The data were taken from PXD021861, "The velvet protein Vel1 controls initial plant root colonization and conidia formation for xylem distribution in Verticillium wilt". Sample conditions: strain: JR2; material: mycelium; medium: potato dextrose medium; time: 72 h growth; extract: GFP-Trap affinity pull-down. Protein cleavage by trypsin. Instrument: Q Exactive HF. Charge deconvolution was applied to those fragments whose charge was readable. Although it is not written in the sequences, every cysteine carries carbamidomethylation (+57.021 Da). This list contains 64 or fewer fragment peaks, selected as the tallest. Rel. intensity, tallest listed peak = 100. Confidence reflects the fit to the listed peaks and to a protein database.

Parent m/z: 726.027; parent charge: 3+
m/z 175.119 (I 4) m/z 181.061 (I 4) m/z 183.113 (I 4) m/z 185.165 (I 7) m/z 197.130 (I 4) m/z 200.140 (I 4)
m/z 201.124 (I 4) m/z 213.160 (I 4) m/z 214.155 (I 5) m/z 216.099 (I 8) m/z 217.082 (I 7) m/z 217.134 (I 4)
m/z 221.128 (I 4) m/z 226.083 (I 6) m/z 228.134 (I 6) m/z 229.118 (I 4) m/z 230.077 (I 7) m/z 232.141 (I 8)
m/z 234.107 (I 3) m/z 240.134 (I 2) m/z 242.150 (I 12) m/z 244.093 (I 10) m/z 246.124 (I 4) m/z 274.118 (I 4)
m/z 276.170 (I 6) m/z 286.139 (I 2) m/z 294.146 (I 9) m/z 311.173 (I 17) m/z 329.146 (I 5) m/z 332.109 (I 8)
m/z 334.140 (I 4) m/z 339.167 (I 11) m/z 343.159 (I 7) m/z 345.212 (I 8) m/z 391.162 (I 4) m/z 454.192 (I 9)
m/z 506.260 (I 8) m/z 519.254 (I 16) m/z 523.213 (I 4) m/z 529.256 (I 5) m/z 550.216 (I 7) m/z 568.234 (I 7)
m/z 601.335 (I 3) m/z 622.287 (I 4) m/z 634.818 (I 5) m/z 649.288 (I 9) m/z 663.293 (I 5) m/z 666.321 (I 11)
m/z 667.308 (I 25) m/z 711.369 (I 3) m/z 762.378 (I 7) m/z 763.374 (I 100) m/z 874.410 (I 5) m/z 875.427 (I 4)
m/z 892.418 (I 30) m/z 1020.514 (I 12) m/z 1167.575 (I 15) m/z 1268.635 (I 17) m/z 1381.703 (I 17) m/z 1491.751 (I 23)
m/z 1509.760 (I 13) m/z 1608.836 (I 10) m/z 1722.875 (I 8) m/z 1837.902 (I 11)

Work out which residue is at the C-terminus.
Arginine (R)

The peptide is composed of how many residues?
It has 19 residues.

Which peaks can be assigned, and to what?
y1 = 175.119; internal NI-28 = 200.140; internal ID-28 = 201.124; internal QI-28 = 214.155; b2 = 226.083; internal NI = 228.134; internal ID = 229.118; internal DN = 230.077; y2 = 232.141; internal QI = 242.150; internal FK = 276.170; a3 = 311.173; internal DNV = 329.146; b3 = 339.167; internal NID = 343.159; b4 = 454.192; internal TFKE = 506.260; y5 = 519.254; b5 = 568.234; y11^2 = 634.818; b6-18 = 649.288; y6 = 666.321; b6 = 667.308; y7 = 763.374; y8-18 = 874.410; y8 = 892.418; y9 = 1020.514; y10 = 1167.575; y11 = 1268.635; y12 = 1381.703; y13-18 = 1491.751; y13 = 1509.760; y14 = 1608.836; y15 = 1722.875; y16 = 1837.902

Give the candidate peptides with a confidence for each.
- [-17.0265]-QNIDNVQITFKEPFGTEGR, probability 99%